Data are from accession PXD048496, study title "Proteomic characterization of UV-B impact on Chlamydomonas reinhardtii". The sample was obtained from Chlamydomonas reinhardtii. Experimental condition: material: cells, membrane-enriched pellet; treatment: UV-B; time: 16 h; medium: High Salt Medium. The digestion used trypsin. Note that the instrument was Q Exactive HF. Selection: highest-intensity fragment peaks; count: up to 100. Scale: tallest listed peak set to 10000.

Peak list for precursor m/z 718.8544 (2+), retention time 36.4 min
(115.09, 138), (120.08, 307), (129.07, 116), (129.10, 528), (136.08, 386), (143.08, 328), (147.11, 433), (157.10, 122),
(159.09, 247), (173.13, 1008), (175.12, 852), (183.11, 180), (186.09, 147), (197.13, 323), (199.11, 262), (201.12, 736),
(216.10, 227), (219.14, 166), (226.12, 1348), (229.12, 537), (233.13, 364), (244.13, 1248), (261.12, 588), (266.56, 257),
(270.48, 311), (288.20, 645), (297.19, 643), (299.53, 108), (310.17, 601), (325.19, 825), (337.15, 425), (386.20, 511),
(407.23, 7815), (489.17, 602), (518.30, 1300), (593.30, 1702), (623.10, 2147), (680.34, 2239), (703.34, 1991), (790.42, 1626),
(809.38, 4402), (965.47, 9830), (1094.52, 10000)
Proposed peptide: AATVEGVESWPYK, probability 0.99
Chemical formula: C66H97N15O21; Monoisotopic mass: 1435.6983 Da; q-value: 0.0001; Protein's organism: Chlamydomonas reinhardtii
Peaks accounted for: 115.09 (a2) | 129.10 (y1-H2O) | 136.08 (immonium Y) | 143.08 (b2) | 147.11 (y1) | 157.10 (internal GV) | 159.09 (immonium W) | 173.13 (internal TV-CO) | 183.11 (internal TV-H2O) | 201.12 (internal TV) | 226.12 (b3-H2O) | 229.12 (internal VE) | 233.13 (internal PY-CO) | 244.13 (b3) | 261.12 (internal PY) | 310.17 (y2) | 325.19 (b4-H2O) | 407.23 (y3) | 680.34 (y5) | 809.38 (y6) | 965.47 (y8) | 1094.52 (y9)